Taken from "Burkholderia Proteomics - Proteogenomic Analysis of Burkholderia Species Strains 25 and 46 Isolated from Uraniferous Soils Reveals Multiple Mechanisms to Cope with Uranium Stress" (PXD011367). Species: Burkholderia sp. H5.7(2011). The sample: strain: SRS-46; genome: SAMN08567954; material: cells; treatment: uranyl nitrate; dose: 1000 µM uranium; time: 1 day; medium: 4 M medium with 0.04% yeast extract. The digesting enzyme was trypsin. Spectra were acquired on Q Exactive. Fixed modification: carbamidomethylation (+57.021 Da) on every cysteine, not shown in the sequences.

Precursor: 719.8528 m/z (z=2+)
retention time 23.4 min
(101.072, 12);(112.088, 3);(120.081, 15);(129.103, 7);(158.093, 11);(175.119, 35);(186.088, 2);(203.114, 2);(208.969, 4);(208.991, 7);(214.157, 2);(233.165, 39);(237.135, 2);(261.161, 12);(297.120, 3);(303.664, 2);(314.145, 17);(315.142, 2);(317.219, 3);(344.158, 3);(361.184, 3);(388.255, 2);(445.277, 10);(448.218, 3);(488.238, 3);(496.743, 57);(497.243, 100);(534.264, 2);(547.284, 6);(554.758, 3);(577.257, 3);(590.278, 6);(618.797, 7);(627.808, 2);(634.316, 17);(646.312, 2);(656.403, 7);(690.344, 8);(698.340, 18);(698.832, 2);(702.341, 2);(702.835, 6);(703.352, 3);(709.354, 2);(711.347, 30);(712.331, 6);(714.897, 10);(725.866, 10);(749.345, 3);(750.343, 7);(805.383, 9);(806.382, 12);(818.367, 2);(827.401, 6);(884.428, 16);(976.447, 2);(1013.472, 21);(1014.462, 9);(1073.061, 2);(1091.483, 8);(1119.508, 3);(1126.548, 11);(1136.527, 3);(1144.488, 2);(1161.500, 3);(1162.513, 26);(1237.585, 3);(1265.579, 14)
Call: FIADSRDTATGER, 99%
Elemental formula: C59H95N19O23; Error: +4.3 ppm; Matched intensity: 31%; Cleavages seen: 7 of 12; Stretches of unproven order: A3-D4, S5-R6, T8-T10, G11-E12
Fragment matches: {"175.119": "y1", "361.184": "y3", "634.316": "y6", "749.345": "y7", "496.743": "y9^2", "646.312": "y12^2", "261.161": "b2", "805.383": "b7", "158.093": "y1-NH3", "344.158": "y3-NH3", "233.165": "a2", "112.088": "imm R-NH3", "120.081": "imm F"}